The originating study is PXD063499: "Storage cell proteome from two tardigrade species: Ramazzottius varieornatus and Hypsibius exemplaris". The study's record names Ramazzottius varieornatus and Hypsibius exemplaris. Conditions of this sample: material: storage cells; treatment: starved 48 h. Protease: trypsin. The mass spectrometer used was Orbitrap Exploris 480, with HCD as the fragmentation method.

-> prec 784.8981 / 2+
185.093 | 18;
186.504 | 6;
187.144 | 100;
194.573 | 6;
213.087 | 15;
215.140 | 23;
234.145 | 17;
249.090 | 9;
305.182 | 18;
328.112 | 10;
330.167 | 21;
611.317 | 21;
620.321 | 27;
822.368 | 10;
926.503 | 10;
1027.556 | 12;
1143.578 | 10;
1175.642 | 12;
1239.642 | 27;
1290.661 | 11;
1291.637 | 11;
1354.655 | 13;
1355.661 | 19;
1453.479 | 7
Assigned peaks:
- y2, 234.145
- y3, 305.182
- y8, 926.503
- y9, 1027.556
- y11, 1239.642
- y11++, 620.321
- y12, 1354.655
- b2, 215.140
- b3, 330.167
- y11-H2O++, 611.317
- y12-CH4SO, 1290.661
- a2, 187.144
- internal DP-CO, 185.093
- internal DP, 213.087
- internal TM[Oxidation], 249.090
- internal DPD, 328.112
- y12 isotope, 1355.661
What it could be:
#1 TIDPDTTM[Oxidation]FLIASK [0.90]
PTMs: oxidation on M8
Calculated monoisotopic mass: 1567.7804 Da
Mass error: +0.8 ppm
Bond coverage: 6 of 13
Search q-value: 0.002
Source protein: Glucose-6-phosphate isomerase (RvY_08128-1, A0A1D1VAG9)
Residues: 201-214
Organism: Ramazzottius varieornatus
Observed mass: 1567.782 Da
Order taken from the database: T1-I2, P4-D5, T7-I11, S13-K14